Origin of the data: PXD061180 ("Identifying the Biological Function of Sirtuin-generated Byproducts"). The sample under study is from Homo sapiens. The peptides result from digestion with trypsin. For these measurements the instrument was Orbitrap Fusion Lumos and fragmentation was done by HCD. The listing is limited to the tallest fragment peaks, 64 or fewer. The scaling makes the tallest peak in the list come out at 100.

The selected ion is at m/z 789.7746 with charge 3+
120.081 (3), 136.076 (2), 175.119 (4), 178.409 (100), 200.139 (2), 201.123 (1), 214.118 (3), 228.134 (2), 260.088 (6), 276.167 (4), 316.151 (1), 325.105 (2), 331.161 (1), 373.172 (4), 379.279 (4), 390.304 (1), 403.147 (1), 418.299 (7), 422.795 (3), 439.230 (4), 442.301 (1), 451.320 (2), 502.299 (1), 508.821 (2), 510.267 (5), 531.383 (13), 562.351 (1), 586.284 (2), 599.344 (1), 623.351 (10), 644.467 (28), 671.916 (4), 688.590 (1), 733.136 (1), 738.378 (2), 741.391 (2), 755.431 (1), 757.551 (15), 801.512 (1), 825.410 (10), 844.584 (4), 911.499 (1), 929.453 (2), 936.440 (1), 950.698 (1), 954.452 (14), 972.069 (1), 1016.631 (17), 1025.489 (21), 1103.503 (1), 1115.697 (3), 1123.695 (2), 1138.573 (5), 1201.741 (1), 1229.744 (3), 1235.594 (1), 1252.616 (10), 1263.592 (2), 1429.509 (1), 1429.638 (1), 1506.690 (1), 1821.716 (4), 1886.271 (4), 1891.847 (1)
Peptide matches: {"[+304.2071]-ILILSGDVNLAESDLAYTR": 0.99}
Elemental formula: C99[13C]7H176N24[15N]2O34; Precursor error: +0.1 ppm; Backbone bonds with an ion: 17 of 18; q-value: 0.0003; Protein match: Spermine synthase (SMS, P52788); Taxon: Homo sapiens; Neutral mass: 2366.302 Da; Stretches of unproven order: G6-D7
Fragment annotation: imm(Y) = 136.076, y1 = 175.119, NL-CO internal = 200.139, LS internal = 201.123, VN internal = 214.118, NL internal = 228.134, SGD internal = 260.088, y2 = 276.167, SDL internal = 316.151, LSGD internal = 373.172, a1 = 390.304, AESD internal = 403.147, b1 = 418.299, y3 = 439.230, y4 = 510.267, b2 = 531.383, y5 = 623.351, b3 = 644.467, y6 = 738.378, b4 = 757.551, y7 = 825.410, b5 = 844.584, y8-H2O = 936.440, y8 = 954.452, b7 = 1016.631, y9 = 1025.489, b8 = 1115.697, y10 = 1138.573, a9 = 1201.741, b9 = 1229.744, y11-NH3 = 1235.594, y11 = 1252.616